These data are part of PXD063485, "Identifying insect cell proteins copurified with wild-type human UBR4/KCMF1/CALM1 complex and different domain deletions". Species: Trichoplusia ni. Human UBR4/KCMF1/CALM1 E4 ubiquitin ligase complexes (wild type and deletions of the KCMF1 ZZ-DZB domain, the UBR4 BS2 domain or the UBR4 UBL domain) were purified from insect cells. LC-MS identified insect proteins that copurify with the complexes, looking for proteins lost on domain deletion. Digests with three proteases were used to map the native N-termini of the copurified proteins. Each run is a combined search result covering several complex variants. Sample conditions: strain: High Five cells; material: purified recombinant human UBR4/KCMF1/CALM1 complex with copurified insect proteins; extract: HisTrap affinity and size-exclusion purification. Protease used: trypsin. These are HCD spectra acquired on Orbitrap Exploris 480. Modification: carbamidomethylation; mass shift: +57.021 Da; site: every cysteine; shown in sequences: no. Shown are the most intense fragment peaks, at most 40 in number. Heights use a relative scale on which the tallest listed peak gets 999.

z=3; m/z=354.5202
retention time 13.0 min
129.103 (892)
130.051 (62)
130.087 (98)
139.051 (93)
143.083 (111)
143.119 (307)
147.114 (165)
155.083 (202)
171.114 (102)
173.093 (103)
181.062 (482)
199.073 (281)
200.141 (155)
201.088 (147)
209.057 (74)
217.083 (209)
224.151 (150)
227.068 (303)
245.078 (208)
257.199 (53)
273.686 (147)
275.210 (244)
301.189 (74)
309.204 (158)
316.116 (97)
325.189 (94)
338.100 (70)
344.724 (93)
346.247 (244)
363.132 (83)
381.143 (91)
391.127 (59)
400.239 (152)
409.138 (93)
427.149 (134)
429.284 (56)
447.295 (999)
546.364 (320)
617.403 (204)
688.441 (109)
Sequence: EDEAAVTAKK (confidence 0.99)
Bond coverage: 8 of 9
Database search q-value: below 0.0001
Protein: Ribosomal protein L19 (LOC113496638, A0A7E5VTX2)
Position in protein: 191-200
Protein's organism: Trichoplusia ni
Precursor neutral mass: 1060.539 Da
Assigned peaks: 129.103: y1-18, 130.087: y1-17, 143.083: AA internal, 143.119: AV-28 internal, 147.114: y1, 155.083: TA-18 internal, 171.114: AV internal, 173.093: TA internal, 200.141: AK internal, 201.088: EA internal, 217.083: a2, 224.151: y4(2+), 227.068: b2-18, 245.078: b2, 257.199: y2-18, 273.686: y5(2+), 275.210: y2, 301.189: TAK internal, 309.204: y6(2+), 316.116: DEA internal, 344.724: y7(2+), 346.247: y3, 400.239: y8-18(2+), 427.149: b4-18, 429.284: y4-18, 447.295: y4, 546.364: y5, 617.403: y6, 688.441: y7